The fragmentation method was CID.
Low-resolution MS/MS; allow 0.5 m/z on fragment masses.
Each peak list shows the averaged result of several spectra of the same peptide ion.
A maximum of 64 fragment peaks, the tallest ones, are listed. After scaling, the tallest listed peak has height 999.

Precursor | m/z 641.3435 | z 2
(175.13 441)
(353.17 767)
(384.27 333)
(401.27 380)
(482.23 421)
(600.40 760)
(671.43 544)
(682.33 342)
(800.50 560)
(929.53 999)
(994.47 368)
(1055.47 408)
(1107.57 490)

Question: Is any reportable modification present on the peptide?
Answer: Yes, this peptide carries cyclisation to pyroglutamate on Q1.

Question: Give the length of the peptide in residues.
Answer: Residue count: 11.

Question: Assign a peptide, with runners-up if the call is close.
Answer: Q[Gln->pyro-Glu]LQEEAAQLIR
How sure: 99%
Other contenders: none in contention

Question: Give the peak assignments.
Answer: 175.13 -> y1, 353.17 -> b3, 384.27 -> y3-NH3, 401.27 -> y3, 482.23 -> b4, 600.40 -> y5, 671.43 -> y6, 682.33 -> b6, 800.50 -> y7, 929.53 -> y8, 994.47 -> b9, 1107.57 -> b10

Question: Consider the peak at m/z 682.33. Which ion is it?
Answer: The annotation at m/z 682.33 is b6, which stands for the first 6 residues (QLQEEA), charge 1+.

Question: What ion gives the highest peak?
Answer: The signal at m/z 929.53 corresponds to y8, namely the last 8 residues (EEAAQLIR), charge 1+.